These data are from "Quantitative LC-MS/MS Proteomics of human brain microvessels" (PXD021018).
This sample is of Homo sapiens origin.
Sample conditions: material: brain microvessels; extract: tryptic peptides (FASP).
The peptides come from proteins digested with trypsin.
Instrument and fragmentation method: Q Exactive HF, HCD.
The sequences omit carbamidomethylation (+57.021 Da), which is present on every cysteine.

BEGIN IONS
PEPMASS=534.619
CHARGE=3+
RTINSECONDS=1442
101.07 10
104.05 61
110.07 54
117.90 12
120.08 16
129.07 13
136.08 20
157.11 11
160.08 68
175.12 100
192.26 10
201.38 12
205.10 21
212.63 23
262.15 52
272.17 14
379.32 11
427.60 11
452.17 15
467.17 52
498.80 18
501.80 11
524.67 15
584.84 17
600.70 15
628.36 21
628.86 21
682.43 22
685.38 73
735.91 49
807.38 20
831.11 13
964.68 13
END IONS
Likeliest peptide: MTNSTAASRPPVTLR
Match probability: 99%
Alternative assignments: n/a
Mods: none | Calculated mass: 1600.8355 Da | Intensity explained: 46% | Observed mass: 1600.835 Da | Peptide ends: one end was not made by the enzyme | Order taken from the database: T5-A6, A7-R9, P10-L14
Fragment matches:
- y1, 175.12
- y6, 682.43
- y9^2+, 498.80
- y11^2+, 584.84
- y12^2+, 628.36
- y13^2+, 685.38
- y14^2+, 735.91
- y1-18, 157.11
- a2, 205.10
- imm M, 104.05
- y12^2+ isotope, 628.86